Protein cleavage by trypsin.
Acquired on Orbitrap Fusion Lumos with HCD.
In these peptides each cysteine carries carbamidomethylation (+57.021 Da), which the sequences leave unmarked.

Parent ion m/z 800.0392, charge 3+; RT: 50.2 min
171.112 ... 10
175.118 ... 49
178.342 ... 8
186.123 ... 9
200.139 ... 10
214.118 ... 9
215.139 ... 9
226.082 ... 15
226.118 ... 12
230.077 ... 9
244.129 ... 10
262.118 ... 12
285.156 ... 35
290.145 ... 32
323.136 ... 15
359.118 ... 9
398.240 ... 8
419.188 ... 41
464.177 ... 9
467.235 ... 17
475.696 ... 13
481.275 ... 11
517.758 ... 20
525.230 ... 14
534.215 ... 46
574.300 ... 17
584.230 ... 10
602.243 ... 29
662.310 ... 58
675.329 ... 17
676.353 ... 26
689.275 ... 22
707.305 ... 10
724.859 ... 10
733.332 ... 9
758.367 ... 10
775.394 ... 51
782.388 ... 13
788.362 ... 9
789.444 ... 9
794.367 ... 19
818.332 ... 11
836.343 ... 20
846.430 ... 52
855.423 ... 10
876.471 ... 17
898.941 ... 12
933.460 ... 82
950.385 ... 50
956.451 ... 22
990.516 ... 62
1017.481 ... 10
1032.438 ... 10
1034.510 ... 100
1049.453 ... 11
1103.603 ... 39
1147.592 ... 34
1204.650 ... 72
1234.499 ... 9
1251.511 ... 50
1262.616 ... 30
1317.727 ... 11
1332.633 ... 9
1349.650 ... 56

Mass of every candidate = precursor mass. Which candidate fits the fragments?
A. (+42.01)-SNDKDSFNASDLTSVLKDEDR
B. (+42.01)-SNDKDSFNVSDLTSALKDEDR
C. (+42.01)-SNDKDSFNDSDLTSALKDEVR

Option B.

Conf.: confident
Fragment assignments: 175.118 = y(1), 186.123 = internal NV-CO, 214.118 = internal NV, 215.139 = internal LT, 226.082 = b(2)-H2O, 230.077 = internal ND, 244.129 = internal DK, 262.118 = internal FN, 290.145 = y(2), 359.118 = b(3), 419.188 = y(3), 464.177 = internal DSFN, 467.235 = y(8)²⁺, 475.696 = b(8)²⁺, 517.758 = y(9)²⁺, 525.230 = b(9)²⁺, 534.215 = y(4), 574.300 = y(10)²⁺, 584.230 = b(5)-H2O, 602.243 = b(5), 662.310 = y(5), 675.329 = y(12)²⁺, 689.275 = b(6), 724.859 = y(13)²⁺, 758.367 = y(6)-NH3, 775.394 = y(6), 794.367 = prec-NH3³⁺, 818.332 = b(7)-H2O, 836.343 = b(7), 846.430 = y(7), 855.423 = y(15)²⁺, 898.941 = y(16)²⁺, 933.460 = y(8), 950.385 = b(8), 956.451 = y(17)²⁺, 1017.481 = y(9)-NH3, 1034.510 = y(9), 1049.453 = b(9), 1147.592 = y(10), 1251.511 = b(11), 1262.616 = y(11), 1332.633 = y(12)-NH3, 1349.650 = y(12)